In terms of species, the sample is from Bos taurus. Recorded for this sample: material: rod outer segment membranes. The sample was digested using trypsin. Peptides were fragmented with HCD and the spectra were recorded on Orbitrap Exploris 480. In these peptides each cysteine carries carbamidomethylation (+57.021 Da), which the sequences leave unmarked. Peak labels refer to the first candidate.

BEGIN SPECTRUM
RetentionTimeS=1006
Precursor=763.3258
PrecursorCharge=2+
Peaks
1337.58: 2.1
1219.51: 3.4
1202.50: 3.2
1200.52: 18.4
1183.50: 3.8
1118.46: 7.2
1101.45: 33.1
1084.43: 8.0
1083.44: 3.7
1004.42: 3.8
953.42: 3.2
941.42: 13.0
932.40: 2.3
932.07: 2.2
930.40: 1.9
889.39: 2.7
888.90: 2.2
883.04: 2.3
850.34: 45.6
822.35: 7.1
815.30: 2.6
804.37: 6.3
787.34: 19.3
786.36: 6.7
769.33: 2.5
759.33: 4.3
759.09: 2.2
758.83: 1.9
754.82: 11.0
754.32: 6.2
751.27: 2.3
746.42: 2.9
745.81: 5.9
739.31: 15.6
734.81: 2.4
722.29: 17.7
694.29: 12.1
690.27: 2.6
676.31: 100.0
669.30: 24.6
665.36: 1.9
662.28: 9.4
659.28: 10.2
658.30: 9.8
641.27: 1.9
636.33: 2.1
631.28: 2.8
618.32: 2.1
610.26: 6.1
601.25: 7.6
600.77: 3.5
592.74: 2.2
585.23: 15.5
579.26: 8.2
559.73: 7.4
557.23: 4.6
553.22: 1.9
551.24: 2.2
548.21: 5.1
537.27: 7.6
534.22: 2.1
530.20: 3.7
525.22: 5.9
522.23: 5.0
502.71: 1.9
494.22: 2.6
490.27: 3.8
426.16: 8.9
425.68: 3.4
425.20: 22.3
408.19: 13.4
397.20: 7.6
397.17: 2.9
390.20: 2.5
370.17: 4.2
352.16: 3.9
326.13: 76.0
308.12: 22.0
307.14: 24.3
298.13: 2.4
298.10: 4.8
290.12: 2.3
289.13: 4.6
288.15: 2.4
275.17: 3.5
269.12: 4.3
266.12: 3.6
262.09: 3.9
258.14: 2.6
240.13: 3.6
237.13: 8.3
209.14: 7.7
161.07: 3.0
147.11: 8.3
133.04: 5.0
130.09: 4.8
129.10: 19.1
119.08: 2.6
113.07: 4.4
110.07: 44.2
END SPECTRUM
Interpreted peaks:
  147.11 y1
  307.14 y2
  408.19 y3
  522.23 y4
  579.26 y5
  676.31 y6
  804.37 y7
  941.42 y8
  1101.45 y9
  1200.52 y10
  600.77 y10++
  1337.58 y11
  669.30 y11++
  734.81 y12++
  326.13 b3
  425.20 b4
  585.23 b5
  722.29 b6
  850.34 b7
  425.68 b7++
  1004.42 b9
  502.71 b9++
  1118.46 b10
  559.73 b10++
  1219.51 b11
  610.26 b11++
  690.27 b12++
  129.10 y1-H2O
  130.09 y1-NH3
  289.13 y2-H2O
  290.12 y2-NH3
  658.30 y6-H2O
  659.28 y6-NH3
  786.36 y7-H2O
  787.34 y7-NH3
  1083.44 y9-H2O
  1084.43 y9-NH3
  1183.50 y10-NH3
  308.12 b3-H2O
  601.25 b11-H2O++
  161.07 a2
  298.13 a3
  397.20 a4
  557.23 a5
  694.29 a6
  822.35 a7
  754.32 p-H2O++
  754.82 p-NH3++
  209.14 HV-CO internal
  237.13 HV internal
  262.09 TC internal
  266.12 HQ internal
  269.12 PGN internal
  298.10 CH internal
  370.17 PGNT internal
  397.17 HVC internal
  426.16 CHQ internal
  525.22 VCHQ internal
  530.20 PGNTC internal
  534.22 HVCH internal
  110.07 imm(H)
  133.04 imm(C(cam))
Sequence: GMHVCHQPGNTCK
Assignment confidence: confident, 99%
Modified residues: only the fixed ones
Molecular formula: C60H96N22O19S3
Precursor error: -0.9 ppm
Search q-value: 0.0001
Species: Bos taurus
Neutral mass: 1524.637 Da
Order not shown by the fragments: none